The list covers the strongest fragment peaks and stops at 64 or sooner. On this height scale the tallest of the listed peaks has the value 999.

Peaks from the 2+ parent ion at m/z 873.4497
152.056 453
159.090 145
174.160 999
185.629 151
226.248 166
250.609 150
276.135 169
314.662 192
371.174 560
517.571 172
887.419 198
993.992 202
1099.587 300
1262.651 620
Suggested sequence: LPC[+57.0215]IYLVDSGGAN[+0.9840]LPR
Confidence: 70%
Peaks accounted for:
152.056 453 unassigned
159.090 145 unassigned
174.160 999 unassigned
185.629 151 unassigned
226.248 166 unassigned
250.609 150 unassigned
276.135 169 unassigned
314.662 192 unassigned
371.174 560 b3
517.571 172 unassigned
887.419 198 y9
993.992 202 unassigned
1099.587 300 y11
1262.651 620 y12

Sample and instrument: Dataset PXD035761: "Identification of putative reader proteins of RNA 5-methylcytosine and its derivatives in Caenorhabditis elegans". The sample was prepared from Caenorhabditis elegans. Recorded for this sample: material: whole worm lysate, RNA bait pulldown; time: gravid adult; medium: NGM plates with E. coli HB101. The digest was prepared with trypsin. MS/MS acquired on Q Exactive. Charge deconvolution was applied to those fragments whose charge was readable.